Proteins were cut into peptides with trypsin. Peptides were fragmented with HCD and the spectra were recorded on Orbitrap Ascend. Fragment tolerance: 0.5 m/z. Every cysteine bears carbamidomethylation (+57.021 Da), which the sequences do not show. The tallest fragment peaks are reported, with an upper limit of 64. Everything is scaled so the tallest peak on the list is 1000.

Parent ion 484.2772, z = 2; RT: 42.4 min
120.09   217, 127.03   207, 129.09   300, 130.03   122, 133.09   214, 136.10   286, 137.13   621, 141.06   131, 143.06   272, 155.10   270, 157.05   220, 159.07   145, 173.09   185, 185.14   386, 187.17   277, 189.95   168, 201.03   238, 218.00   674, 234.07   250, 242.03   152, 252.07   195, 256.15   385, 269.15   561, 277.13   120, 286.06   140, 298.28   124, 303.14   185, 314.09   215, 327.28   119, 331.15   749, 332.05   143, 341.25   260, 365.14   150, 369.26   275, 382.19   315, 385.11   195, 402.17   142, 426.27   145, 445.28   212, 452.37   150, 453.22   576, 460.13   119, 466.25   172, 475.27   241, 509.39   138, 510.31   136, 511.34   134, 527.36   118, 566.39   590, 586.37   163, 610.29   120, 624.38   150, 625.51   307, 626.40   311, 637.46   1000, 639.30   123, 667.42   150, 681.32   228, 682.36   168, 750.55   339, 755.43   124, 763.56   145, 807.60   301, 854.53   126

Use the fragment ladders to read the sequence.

Neutral mass 966.540 Da (precursor m/z 484.2772, 2+).

y series from the C-terminal end, starting value H2O + H+ (19.018):
y ion 155.10: +136.08 = a gap that this step does not resolve
y ion 269.15: +114.05 = N
y ion 382.19: +113.04 = L/I
y ion 453.22: +71.03 = A
y ion 566.39: +113.17 = L/I
y ion 637.46: +71.07 = A
y ion 750.55: +113.09 = L/I
y ion 807.60: +57.05 = G
What is left from the last y ion to MH+: 159.95 = C(+57.02)

b series (read from the N-terminus; start 1.007, a proton):
b2 218.00: +216.99 = perhaps C(+57.02) + G (order unknown)
b3 331.15: +113.15 = L/I
b4 402.17: +71.02 = A
b6 586.37: +184.20 = perhaps A + L/I, or P + S (order unknown)
Gap from the last b ion to MH+ - H2O: 363.17 = a gap that this step does not resolve

Combined: CGLALALN(136.08 Da). These steps give only the mass of each gap. Read L as L or I.

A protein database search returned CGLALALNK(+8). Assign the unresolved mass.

Gap 136.08 -> K(+8) (136.109)
The peptide's calculated mass is 966.541 Da.

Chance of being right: 0.99
Interpreted peaks: 133.09 a1, 137.13 y1-H2O, 155.10 y1, 189.95 a2, 218.00 b2, 269.15 y2, 303.14 a3, 331.15 b3, 382.19 y3, 402.17 b4, 453.22 y4, 475.27 p-H2O^2, 566.39 y5, 586.37 b6, 637.46 y6, 681.32 b7-H2O, 750.55 y7, 807.60 y8